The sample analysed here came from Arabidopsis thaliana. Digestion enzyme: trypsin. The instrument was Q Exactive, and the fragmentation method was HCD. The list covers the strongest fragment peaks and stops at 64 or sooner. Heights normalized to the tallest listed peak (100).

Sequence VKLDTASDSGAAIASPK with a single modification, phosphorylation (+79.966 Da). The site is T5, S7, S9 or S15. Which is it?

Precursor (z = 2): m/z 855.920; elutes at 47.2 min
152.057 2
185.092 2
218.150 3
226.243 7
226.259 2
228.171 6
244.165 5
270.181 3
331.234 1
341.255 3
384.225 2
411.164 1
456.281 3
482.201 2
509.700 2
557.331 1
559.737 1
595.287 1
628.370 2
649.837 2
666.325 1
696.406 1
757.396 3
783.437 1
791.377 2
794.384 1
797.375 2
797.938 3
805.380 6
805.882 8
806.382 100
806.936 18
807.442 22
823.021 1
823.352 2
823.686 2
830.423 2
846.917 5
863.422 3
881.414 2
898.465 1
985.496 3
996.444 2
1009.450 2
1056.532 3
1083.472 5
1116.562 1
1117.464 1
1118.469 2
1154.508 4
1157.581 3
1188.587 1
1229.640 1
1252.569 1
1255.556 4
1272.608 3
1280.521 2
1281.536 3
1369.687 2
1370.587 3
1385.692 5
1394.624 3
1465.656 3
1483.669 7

A modification at S15 accounts for y4 at 482.201, y8 at 794.384 and b13 at 1229.640, whereas one at S9 does not. The ions b8 at 830.423, y9 at 881.414 and y10 at 996.444 fit S15 and not S7. Ion evidence (b8 at 830.423, y11 at 1083.472 and y12 at 1154.508) fits S15, not T5. Assigned site S15: VKLDTASDSGAAIAS(+79.97)PK.

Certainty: 99%
Identified fragments: y16++ at 806.382, precursor-H3PO4++ isotope at 807.442, precursor-H3PO4++ at 806.936, y15 at 1483.669, b2 at 228.171, y2 at 244.165, precursor-H2O++ at 846.917, y11 at 1083.472, y15-H3PO4 at 1385.692, y12 at 1154.508, y13 at 1255.556, y16-H3PO4++ at 757.396, b4 at 456.281, y14-H3PO4 at 1272.608, y12-H3PO4 at 1056.532, y11-H3PO4 at 985.496, y15-H2O at 1465.656, y14 at 1370.587, b3 at 341.255, y13-H3PO4 at 1157.581, b8 at 830.423, y9 at 881.414, y4-H3PO4 at 384.225, b6 at 628.370, y16-H2O++ at 797.375, y10 at 996.444, b15-H3PO4 at 1369.687, y4 at 482.201, y9-H3PO4 at 783.437, y8 at 794.384, b13 at 1229.640, y3 at 411.164, y6 at 666.325, y10-H3PO4 at 898.465, b5 at 557.331, y8-H3PO4 at 696.406, b12 at 1116.562, y5 at 595.287